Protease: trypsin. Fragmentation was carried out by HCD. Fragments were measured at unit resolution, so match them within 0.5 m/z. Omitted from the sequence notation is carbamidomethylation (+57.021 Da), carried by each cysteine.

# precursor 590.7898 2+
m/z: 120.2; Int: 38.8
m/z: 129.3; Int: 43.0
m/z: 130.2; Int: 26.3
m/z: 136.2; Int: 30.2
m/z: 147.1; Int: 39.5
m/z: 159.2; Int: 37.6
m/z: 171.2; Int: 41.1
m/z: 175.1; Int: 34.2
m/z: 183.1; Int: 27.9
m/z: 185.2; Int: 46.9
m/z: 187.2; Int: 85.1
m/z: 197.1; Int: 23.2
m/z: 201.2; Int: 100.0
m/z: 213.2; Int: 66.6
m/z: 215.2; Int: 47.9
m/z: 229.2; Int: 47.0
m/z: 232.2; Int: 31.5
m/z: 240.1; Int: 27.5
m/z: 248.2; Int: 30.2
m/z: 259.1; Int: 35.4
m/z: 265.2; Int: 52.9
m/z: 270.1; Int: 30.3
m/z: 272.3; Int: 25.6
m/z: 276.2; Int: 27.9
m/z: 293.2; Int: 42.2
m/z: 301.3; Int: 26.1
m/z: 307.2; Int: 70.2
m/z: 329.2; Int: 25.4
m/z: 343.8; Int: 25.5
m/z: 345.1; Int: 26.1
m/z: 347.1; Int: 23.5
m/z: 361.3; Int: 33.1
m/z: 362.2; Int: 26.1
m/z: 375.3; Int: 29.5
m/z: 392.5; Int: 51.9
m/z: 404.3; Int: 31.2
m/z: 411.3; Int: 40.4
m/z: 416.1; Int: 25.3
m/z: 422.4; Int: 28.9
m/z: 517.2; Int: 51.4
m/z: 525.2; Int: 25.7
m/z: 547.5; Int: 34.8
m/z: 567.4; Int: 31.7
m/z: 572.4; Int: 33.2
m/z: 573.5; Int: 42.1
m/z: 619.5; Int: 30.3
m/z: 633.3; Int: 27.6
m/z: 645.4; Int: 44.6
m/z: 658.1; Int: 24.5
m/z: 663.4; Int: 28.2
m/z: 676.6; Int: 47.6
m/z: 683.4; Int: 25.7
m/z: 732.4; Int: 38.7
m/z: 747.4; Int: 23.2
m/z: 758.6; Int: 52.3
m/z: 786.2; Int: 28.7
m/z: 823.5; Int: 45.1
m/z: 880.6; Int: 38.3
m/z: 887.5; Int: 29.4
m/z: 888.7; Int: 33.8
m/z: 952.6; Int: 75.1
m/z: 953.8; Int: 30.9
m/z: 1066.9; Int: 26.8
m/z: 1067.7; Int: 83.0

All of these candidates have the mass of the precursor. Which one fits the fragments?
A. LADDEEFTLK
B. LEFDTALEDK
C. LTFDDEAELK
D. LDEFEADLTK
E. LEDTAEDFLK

D, i.e. LDEFEADLTK. How many b and y ions match? 4 for A, 3 for B, 4 for C, 9 for D and 4 for E.

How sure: very high, 99%
Fragment ions: 201.2 -> a2, 1067.7 -> y9, 952.6 -> y8, 676.6 -> y6, 229.2 -> b2, 823.5 -> y7, 147.1 -> y1, 120.2 -> Imm-F, 547.5 -> y5, 361.3 -> y3, 953.8 -> y8 iso1, 248.2 -> y2